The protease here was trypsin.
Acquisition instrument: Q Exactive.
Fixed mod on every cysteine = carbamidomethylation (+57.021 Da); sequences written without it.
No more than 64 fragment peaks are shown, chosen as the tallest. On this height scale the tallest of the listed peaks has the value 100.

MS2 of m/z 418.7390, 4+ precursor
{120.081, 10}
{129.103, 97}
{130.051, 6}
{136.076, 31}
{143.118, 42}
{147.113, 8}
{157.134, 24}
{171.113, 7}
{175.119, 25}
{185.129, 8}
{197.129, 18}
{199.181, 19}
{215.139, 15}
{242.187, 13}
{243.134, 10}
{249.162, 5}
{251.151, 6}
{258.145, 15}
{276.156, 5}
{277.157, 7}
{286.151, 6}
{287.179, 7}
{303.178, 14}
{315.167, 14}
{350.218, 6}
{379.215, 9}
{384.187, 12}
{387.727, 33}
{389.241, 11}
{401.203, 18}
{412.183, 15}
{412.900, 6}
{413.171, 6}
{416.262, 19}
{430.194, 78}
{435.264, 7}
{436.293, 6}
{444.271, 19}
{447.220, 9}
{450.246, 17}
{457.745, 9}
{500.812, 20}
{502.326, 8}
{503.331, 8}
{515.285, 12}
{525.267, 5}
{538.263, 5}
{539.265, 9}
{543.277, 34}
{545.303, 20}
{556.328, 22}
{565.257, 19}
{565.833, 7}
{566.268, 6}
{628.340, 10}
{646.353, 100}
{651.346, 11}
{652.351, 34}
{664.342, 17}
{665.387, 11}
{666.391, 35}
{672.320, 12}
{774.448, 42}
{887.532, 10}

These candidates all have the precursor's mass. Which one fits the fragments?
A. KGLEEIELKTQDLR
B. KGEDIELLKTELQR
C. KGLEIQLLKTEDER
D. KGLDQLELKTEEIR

Select B (KGEDIELLKTELQR). Totals of matched b and y ions: 2 for A, 15 for B, 2 for C and 4 for D.

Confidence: near certain
Peak labels: y(1) 175.119; int IE-28 215.139; int LK 242.187; int IE 243.134; y(2)-17 286.151; y(2) 303.178; b(3) 315.167; y(6)-17^2 379.215; y(6)^2 387.727; b(4)-18 412.183; b(4)-17 413.171; y(3) 416.262; b(4) 430.194; y(7)-18^2 435.264; y(7)^2 444.271; y(8)^2 500.812; y(13)^3 515.285; b(5)-18 525.267; b(5) 543.277; y(4) 545.303; y(9)-18^2 556.328; y(5)-18 628.340; y(5) 646.353; b(6) 672.320; y(6) 774.448; y(7) 887.532